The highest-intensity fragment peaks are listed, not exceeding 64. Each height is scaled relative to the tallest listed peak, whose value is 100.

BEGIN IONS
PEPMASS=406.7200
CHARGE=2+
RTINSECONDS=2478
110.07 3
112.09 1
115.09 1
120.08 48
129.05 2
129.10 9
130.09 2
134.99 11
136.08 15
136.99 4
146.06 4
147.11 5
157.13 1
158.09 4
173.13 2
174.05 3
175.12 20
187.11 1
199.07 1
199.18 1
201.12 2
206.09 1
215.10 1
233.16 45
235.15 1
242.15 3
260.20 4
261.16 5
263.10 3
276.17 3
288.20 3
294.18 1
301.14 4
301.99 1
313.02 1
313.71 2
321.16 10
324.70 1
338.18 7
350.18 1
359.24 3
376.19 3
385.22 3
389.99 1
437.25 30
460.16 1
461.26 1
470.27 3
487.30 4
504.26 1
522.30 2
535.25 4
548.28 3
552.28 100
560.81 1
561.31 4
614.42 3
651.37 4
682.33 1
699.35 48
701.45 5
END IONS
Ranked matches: {"LFDVYR": "98%"}
Calculated mass: 811.4228 Da; Mass error: +3.2 ppm; Protein: AMP deaminase 2 (AMPD2, Q01433); Protein positions: 523-528; Species: Homo sapiens; Residues whose order the peaks leave open: none
Fragment assignments: R-NH3 immonium = 112.09 | F immonium = 120.08 | Y immonium = 136.08 | y1-NH3 = 158.09 | y1 = 175.12 | internal DV-CO = 187.11 | internal DV = 215.10 | a2 = 233.16 | b2 = 261.16 | internal FD = 263.10 | y2-NH3 = 321.16 | y2 = 338.18 | y5^2+ = 350.18 | b3 = 376.19 | y3 = 437.25 | y4-NH3 = 535.25 | y4 = 552.28 | y5 = 699.35

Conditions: The sample was sourced from Homo sapiens. Proteolysis: trypsin. The experiment used HCD for fragmentation.